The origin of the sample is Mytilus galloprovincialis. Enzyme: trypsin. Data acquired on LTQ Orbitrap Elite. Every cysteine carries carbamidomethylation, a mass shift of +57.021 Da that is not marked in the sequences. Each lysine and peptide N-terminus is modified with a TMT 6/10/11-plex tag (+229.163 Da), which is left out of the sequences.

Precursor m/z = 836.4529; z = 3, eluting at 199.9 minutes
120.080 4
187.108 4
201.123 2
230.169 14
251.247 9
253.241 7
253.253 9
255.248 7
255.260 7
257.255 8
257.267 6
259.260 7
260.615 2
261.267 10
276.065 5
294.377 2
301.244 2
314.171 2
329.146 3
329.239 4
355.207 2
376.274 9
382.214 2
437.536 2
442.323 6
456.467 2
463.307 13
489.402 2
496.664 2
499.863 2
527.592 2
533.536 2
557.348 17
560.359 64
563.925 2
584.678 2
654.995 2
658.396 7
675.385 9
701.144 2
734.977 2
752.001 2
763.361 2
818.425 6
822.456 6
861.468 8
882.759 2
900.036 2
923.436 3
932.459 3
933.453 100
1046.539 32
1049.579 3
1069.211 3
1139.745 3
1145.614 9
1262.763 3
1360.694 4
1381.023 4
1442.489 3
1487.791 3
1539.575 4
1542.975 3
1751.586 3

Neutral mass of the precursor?
Evaluating 3 × (m/z − 1.00728) gives 2506.337 Da.

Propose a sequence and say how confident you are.
VLDTCDIVVDVGGIFDPSK
Assignment confidence: very high

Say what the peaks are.
120.08 Imm-F, 230.17 whole tag, 276.07 int(CD), 301.24 a1, 314.17 int(VVD), 329.15 int(DVGG), 329.24 b1, 376.27 y1, 442.32 b2, 463.31 y2, 557.35 b3, 560.36 y3, 658.40 b4, 675.39 y4, 818.43 b5, 822.46 y5, 933.45 b6, 1046.54 b7, 1049.58 y8, 1145.61 b8

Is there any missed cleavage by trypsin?
None present.

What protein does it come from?
Uncharacterized protein (MGAL_10B027500, A0A8B6BQU5), residues 119 to 137.